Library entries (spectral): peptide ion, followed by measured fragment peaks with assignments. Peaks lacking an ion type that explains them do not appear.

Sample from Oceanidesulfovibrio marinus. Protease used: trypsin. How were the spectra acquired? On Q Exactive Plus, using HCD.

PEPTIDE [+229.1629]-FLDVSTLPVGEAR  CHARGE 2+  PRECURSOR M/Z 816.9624
120.081 31 F immonium
175.119 44 y1
230.170 100 tag ion
246.156 54 y2
349.243 11 a1
377.238 26 b1
490.321 27 b2
605.348 52 b3
628.340 14 y6
807.957 9 precursor-H2O²⁺
808.459 10 precursor-H2O²⁺ M+1
892.501 10 b6
929.507 13 y9
1005.584 14 b7
1028.571 33 y10
1143.603 14 y11
1256.684 16 y12
Estimated confidence: confident

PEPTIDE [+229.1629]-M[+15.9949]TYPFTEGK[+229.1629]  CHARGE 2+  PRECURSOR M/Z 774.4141
230.170 9 tag ion
376.275 3 y1
377.205 3 b1
414.254 3 b2-CH4SO
433.296 6 y2
478.253 2 b2
562.338 1 y3
577.317 5 b3-CH4SO
613.321 1 a3
641.316 4 b3
663.388 2 y4
742.413 100 precursor-CH4SO²⁺
765.409 2 precursor-H2O²⁺
907.507 11 y6
1070.570 3 y7
1171.620 2 y8
Estimated confidence: confident

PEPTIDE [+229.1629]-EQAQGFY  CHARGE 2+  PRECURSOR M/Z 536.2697
101.071 11 Q immonium
102.055 3 E immonium
120.081 100 F immonium
136.076 28 Y immonium
182.081 36 y1
230.170 18 tag ion
329.149 7 y2
359.212 6 b1
487.270 17 b2
558.307 20 b3
658.371 5 a4
686.365 22 b4
726.364 4 b5-NH3
743.387 48 b5
862.461 9 a6
890.456 5 b6
Estimated confidence: confident